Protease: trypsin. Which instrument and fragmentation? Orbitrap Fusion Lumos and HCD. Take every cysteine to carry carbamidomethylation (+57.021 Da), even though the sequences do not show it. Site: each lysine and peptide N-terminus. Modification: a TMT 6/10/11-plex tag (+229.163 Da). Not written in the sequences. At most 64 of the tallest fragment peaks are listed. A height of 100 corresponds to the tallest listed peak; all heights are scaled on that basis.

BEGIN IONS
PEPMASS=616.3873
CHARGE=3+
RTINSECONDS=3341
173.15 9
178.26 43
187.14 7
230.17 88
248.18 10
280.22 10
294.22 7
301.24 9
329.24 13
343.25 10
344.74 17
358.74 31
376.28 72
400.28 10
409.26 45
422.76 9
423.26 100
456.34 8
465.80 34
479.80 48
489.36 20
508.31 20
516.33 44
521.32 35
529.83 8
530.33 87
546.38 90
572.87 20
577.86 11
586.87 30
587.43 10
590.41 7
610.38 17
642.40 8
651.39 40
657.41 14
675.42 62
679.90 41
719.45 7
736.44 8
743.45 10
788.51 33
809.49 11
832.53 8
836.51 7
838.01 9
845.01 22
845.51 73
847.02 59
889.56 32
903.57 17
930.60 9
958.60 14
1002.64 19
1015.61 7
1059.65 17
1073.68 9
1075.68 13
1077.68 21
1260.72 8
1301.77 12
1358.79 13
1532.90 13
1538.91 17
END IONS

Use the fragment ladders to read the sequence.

For precursor m/z 616.3873 and charge 3+: neutral mass 1846.140 Da.

y ions: C-terminus first, starting mass water plus a proton (19.018):
y1 376.28: +357.26 = K(+229.16)
y2 489.36: +113.08 = L/I
y3 546.38: +57.02 = G
y4 675.42: +129.04 = E
y5 788.51: +113.09 = L/I
y6 889.56: +101.05 = T
y7 1002.64: +113.08 = L/I
y9 1260.72: +258.08 = perhaps E + E
Gap from the last y ion to MH+: 586.43 = K(+229.16) with the terminal +229.16

b series (read from the N-terminus; start 1.007, a proton):
b1 587.43: +586.42 = K(+229.16) with the terminal +229.16
b3 845.51: +258.08 = perhaps E + E
b4 958.60: +113.09 = L/I
b5 1059.65: +101.05 = T
b7 1301.77: +242.12 = a gap consistent with E + L/I, or N + Q
b8 1358.79: +57.02 = G
Gap between the last b ion and the whole peptide (MH+, less water): 470.35 = a gap consistent with K(+229.16) + L/I

Putting the steps together: K[gap 258.08]LTLEGLK. This is not a full sequence. Any L could be I.

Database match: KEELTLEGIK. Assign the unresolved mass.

258.08 Da is EE, whose residues add up to 258.085.
Whole peptide: calculated 1846.138 Da, measured 1846.140.

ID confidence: almost certain
Peak identities: 376.28 y1, 489.36 y2, 546.38 y3, 675.42 y4, 788.51 y5, 889.56 y6, 1002.64 y7, 1260.72 y9, 587.43 b1, 294.22 b1²⁺, 358.74 b2²⁺, 845.51 b3, 423.26 b3²⁺, 958.60 b4, 479.80 b4²⁺, 1059.65 b5, 530.33 b5²⁺, 586.87 b6²⁺, 1301.77 b7, 651.39 b7²⁺, 1358.79 b8, 679.90 b8²⁺, 736.44 b9²⁺, 657.41 y4-H2O, 521.32 b5-H2O²⁺, 577.86 b6-H2O²⁺, 930.60 a4, 610.38 precursor-H2O³⁺, 230.17 tag ion